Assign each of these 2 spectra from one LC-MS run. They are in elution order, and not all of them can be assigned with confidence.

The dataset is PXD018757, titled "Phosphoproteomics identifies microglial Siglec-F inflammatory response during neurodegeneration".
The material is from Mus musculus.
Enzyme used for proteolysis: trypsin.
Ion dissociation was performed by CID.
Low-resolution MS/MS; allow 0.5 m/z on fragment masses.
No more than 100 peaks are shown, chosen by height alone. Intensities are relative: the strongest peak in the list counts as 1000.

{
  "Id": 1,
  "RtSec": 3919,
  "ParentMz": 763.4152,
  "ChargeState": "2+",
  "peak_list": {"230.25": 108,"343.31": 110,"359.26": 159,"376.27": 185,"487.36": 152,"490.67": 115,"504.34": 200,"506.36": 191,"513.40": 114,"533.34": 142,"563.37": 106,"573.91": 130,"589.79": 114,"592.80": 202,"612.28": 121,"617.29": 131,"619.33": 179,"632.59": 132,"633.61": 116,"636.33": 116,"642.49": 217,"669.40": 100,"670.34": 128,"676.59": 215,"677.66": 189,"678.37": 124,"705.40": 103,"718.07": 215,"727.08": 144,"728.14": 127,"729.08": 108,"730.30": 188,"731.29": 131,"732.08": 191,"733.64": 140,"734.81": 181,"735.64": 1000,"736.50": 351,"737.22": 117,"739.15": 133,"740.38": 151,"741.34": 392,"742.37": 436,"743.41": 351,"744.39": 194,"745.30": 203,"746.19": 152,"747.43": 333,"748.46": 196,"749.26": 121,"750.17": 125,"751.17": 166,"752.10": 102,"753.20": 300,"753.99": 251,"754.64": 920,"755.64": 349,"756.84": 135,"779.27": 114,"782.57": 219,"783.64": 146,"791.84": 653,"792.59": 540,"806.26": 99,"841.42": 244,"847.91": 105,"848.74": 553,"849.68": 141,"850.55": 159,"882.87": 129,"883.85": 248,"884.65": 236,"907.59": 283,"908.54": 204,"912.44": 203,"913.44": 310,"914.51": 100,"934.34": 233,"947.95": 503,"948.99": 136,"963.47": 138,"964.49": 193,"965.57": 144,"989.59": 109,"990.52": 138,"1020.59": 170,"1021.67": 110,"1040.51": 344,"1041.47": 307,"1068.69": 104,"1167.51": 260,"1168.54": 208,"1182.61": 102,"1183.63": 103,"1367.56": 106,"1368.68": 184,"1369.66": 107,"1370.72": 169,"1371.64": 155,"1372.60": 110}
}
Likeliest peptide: (+229.16)-EFIC(+57.02)ALSITSR (confidence 75%)
Peak annotations: 359.26 (b1) | 506.36 (b2) | 563.37 (y5) | 619.33 (b3) | 676.59 (y6) | 747.43 (y7) | 748.46 (y7 isotope) | 754.64 (p-H2O++) | 779.27 (b4) | 850.55 (b5) | 907.59 (y8) | 908.54 (y8 isotope) | 963.47 (b6) | 1020.59 (y9) | 1021.67 (y9 isotope) | 1167.51 (y10) | 1168.54 (y10 isotope)

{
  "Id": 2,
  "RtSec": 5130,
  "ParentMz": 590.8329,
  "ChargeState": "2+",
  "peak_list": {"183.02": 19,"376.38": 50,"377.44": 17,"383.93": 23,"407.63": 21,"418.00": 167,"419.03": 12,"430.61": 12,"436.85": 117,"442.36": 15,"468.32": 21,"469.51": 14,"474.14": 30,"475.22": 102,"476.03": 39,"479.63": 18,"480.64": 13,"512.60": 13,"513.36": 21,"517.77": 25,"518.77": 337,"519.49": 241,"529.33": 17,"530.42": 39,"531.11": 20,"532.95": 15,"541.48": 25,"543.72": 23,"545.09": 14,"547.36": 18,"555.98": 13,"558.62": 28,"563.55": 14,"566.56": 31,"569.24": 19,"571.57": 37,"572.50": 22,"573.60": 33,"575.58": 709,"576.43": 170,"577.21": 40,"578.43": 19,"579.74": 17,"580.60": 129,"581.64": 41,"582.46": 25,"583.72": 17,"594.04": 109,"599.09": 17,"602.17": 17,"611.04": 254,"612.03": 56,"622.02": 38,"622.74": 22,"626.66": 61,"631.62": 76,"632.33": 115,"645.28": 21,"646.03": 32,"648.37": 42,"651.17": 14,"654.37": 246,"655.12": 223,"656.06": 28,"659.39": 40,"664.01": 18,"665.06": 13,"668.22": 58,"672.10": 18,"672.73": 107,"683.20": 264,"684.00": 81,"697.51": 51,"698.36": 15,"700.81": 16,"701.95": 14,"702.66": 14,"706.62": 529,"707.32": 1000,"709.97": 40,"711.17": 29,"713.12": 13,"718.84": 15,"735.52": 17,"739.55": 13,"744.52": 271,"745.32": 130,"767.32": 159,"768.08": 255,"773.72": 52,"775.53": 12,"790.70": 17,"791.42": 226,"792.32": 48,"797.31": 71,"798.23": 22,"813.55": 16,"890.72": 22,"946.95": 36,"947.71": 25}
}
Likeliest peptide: unidentified